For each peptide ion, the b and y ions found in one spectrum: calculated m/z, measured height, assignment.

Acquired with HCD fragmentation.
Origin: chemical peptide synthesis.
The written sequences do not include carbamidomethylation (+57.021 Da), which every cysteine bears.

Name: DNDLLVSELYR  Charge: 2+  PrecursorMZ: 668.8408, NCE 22
* 175.119 6 <y1>
* 230.077 12 <b2>
* 338.182 12 <y2>
* 345.104 56 <b3>
* 451.266 7 <y3>
* 458.188 50 <b4>
* 496.792 1 <y8 2+>
* 571.272 44 <b5>
* 580.309 12 <y4>
* 667.341 84 <y5>
* 670.341 22 <b6>
* 757.373 3 <b7>
* 766.409 100 <y6>
* 879.493 68 <y7>
* 886.415 1 <b8>
* 992.578 12 <y8>
* 999.499 3 <b9>
* 1107.604 10 <y9>
* 1162.563 1 <b10>

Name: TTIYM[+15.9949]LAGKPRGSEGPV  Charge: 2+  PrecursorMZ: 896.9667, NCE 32
* 203.103 20 <b2>
* 215.139 15 <y2>
* 272.160 5 <y3>
* 316.187 19 <b3>
* 479.250 13 <b4>
* 584.328 5 <y12 2+>
* 626.285 6 <b5>
* 657.845 11 <y13 2+>
* 701.358 3 <y7>
* 739.370 35 <b6>
* 739.377 35 <y14 2+>
* 761.390 6 <b14 2+>
* 795.919 10 <y15 2+>
* 798.410 84 <y8>
* 846.443 8 <y16 2+>
* 926.505 14 <y9>
* 983.527 93 <y10>
* 1054.564 100 <y11>
* 1167.648 56 <y12>
* 1314.683 16 <y13>
* 1477.747 6 <y14>

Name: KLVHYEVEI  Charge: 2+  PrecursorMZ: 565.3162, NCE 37
* 132.102 100 <y1>
* 239.660 11 <b4 2+>
* 242.186 6 <b2>
* 261.145 12 <y2>
* 321.192 18 <b5 2+>
* 341.255 20 <b3>
* 360.213 8 <y3>
* 385.713 80 <b6 2+>
* 435.248 19 <b7 2+>
* 478.314 97 <b4>
* 641.377 40 <b5>
* 652.319 5 <y5>
* 770.420 94 <b6>
* 869.488 41 <b7>
* 998.531 23 <b8>

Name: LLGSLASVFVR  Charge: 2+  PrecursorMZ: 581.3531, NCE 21
* 175.119 5 <y1>
* 227.175 54 <b2>
* 274.187 3 <y2>
* 284.197 8 <b3>
* 371.229 15 <b4>
* 396.242 1 <y7 2+>
* 421.256 10 <y3>
* 439.758 1 <y8 2+>
* 468.269 4 <y9 2+>
* 484.313 14 <b5>
* 520.324 7 <y4>
* 524.811 12 <y10 2+>
* 555.350 9 <b6>
* 607.356 29 <y5>
* 642.382 2 <b7>
* 678.393 49 <y6>
* 741.451 2 <b8>
* 791.477 18 <y7>
* 878.509 9 <y8>
* 888.519 1 <b9>
* 935.531 100 <y9>
* 987.587 1 <b10>
* 1048.615 4 <y10>

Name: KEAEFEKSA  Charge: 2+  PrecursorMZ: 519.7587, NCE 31
* 177.087 90 <y2>
* 258.145 39 <b2>
* 475.235 49 <b8 2+>
* 605.293 39 <b5>
* 734.336 100 <b6>
* 862.430 72 <b7>
* 910.415 62 <y8>

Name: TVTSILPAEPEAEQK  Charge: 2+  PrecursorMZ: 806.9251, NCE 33
* 147.113 5 <y1>
* 201.123 39 <b2>
* 275.171 5 <y2>
* 302.171 18 <b3>
* 389.203 8 <b4>
* 404.214 3 <y3>
* 475.251 10 <y4>
* 499.743 7 <y9 2+>
* 502.287 6 <b5>
* 604.294 3 <y5>
* 701.346 50 <y6>
* 830.389 9 <y7>
* 901.426 6 <y8>
* 998.479 100 <y9>
* 1111.563 27 <y10>
* 1224.647 3 <y11>
* 1311.679 4 <y12>
* 1412.727 4 <y13>

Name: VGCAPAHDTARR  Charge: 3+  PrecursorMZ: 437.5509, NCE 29
* 157.097 5 <b2>
* 175.119 12 <y1>
* 317.128 4 <b3>
* 378.199 5 <y6 2+>
* 462.244 56 <y8 2+>
* 497.762 26 <y9 2+>
* 503.305 10 <y4>
* 577.778 28 <y10 2+>
* 606.289 100 <y11 2+>

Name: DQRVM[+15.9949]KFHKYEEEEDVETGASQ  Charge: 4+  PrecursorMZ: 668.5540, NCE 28
* 147.076 100 <y1>
* 234.108 85 <y2>
* 244.093 4 <b2>
* 305.146 3 <y3>
* 362.167 3 <y4>
* 461.234 3 <b7 2+>
* 463.215 5 <y5>
* 529.764 5 <b8 2+>
* 536.593 2 <b12 3+>
* 579.607 7 <b13 3+>
* 593.811 4 <b9 2+>
* 622.621 12 <b14 3+>
* 646.298 4 <b5>
* 660.963 59 <b15 3+>
* 693.986 31 <b16 3+>
* 737.000 24 <b17 3+>
* 739.864 4 <b11 2+>
* 770.683 13 <b18 3+>
* 789.690 22 <b19 3+>
* 804.385 8 <b12 2+>
* 813.369 10 <b20 3+>
* 842.380 5 <b21 3+>
* 868.907 7 <b13 2+>
* 933.428 11 <b14 2+>
* 990.941 27 <b15 2+>
* 1040.476 16 <b16 2+>
* 1104.997 12 <b17 2+>
* 1184.031 6 <b19 2+>

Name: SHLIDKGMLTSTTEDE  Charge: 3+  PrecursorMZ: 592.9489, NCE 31
* 148.060 98 <y1>
* 225.098 92 <b2>
* 263.087 100 <y2>
* 338.182 59 <b3>
* 392.130 2 <y3>
* 441.729 1 <b8 2+>
* 451.266 16 <b4>
* 498.271 5 <b9 2+>
* 548.795 10 <b10 2+>
* 566.293 14 <b5>
* 642.834 7 <b12 2+>
* 693.358 5 <b13 2+>
* 694.388 4 <b6>
* 757.880 4 <b14 2+>
* 815.393 13 <b15 2+>
* 882.450 8 <b8>
* 995.534 13 <b9>
* 1096.582 10 <b10>
* 1183.614 4 <b11>
* 1284.662 2 <b12>

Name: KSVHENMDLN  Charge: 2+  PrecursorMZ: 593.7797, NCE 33
* 133.061 87 <y1>
* 216.134 1 <b2>
* 246.145 21 <y2>
* 291.156 1 <b5 2+>
* 315.203 5 <b3>
* 348.177 11 <b6 2+>
* 361.172 2 <y3>
* 413.697 7 <b7 2+>
* 452.262 17 <b4>
* 471.211 100 <b8 2+>
* 492.212 1 <y4>
* 527.753 15 <b9 2+>
* 581.304 9 <b5>
* 606.255 1 <y5>
* 695.347 7 <b6>
* 826.388 8 <b7>
* 872.357 3 <y7>
* 941.415 50 <b8>
* 1054.499 14 <b9>

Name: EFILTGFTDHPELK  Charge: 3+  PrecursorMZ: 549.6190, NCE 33
* 147.113 56 <y1>
* 260.197 48 <y2>
* 277.118 55 <b2>
* 390.202 9 <b3>
* 420.217 19 <y7 2+>
* 486.292 65 <y4>
* 493.751 29 <y8 2+>
* 522.261 74 <y9 2+>
* 572.785 100 <y10 2+>
* 623.351 32 <y5>
* 629.327 52 <y11 2+>
* 661.356 12 <b6>
* 738.378 23 <y6>
* 808.424 9 <b7>
* 839.426 55 <y7>
* 986.494 16 <y8>
* 1043.516 38 <y9>
* 1144.563 28 <y10>

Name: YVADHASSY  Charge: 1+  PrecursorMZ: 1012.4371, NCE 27
* 449.203 7 <b4>
* 564.241 36 <y5>
* 586.262 63 <b5>
* 657.299 100 <b6>
* 679.268 22 <y6>
* 744.331 49 <b7>
* 750.305 27 <y7>
* 831.363 31 <b8>
* 849.374 14 <y8>